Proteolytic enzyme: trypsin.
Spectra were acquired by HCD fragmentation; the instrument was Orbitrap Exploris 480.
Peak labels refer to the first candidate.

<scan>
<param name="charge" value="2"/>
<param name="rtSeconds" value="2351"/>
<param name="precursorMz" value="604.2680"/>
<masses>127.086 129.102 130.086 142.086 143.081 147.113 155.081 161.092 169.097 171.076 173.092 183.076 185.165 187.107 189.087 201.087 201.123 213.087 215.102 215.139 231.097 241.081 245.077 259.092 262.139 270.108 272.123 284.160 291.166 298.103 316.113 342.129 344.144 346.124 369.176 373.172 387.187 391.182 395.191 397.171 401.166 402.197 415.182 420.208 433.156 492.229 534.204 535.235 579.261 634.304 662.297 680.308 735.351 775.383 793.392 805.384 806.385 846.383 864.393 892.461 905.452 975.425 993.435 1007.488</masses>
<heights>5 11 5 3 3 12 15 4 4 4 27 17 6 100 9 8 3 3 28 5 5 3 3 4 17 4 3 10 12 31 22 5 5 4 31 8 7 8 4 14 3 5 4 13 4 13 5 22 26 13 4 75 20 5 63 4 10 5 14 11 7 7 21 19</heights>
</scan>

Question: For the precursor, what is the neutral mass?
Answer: A neutral mass of 1206.521 Da follows from (m/z − 1.00728) × 2.

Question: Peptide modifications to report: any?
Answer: Nope.

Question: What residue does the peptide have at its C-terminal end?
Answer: That is lysine (K).

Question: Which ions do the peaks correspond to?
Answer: 187.107 [a2], 215.102 [b2], 535.235 [y5], 993.435 [y9], 735.351 [y7], 864.393 [y8], 634.304 [y6], 420.208 [y4], 147.113 [y1], 291.166 [y3], 129.102 [y1-H2O], 975.425 [y9-H2O], 846.383 [y8-H2O], 130.086 [y1-NH3], 344.144 [b3], 402.197 [y4-H2O], 401.166 [internal-VDEG]

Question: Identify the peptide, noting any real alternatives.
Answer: DVEETVDEGSK
Reliability: 0.99

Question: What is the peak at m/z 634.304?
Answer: That's y6 at m/z 634.304, in other words the last 6 residues (VDEGSK), charge 1+.

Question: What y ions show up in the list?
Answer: y1, y3, y4, y5, y6, y7, y8 and y9.